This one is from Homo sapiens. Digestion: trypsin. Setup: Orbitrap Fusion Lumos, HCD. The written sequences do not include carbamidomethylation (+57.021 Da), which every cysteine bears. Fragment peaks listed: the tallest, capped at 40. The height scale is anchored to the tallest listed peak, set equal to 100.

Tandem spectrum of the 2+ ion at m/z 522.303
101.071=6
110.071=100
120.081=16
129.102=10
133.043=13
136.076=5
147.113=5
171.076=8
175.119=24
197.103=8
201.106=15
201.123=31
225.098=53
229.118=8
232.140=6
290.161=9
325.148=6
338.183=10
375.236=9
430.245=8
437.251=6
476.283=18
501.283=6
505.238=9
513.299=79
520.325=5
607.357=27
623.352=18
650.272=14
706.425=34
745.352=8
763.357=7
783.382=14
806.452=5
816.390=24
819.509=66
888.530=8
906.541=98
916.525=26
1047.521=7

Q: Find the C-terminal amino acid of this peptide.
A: R, that is, arginine.

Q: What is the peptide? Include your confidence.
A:
* HSLVSFVVR, 99%

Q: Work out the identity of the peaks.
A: 110.071 imm. H, 120.081 imm. F, 175.119 y1+, 197.103 a2+, 201.123 internal SL, 225.098 b2+, 338.183 b3+, 437.251 b4+, 513.299 parent-H2O++, 520.325 y4+, 607.357 y5+, 706.425 y6+, 819.509 y7+, 888.530 y8-H2O+, 906.541 y8+
Further peaks fit a co-eluting peptide: QCIHQLCFTSLR (3+), giving 375.236 y3+, 476.283 y4+, 623.352 y5+, 783.382 y6+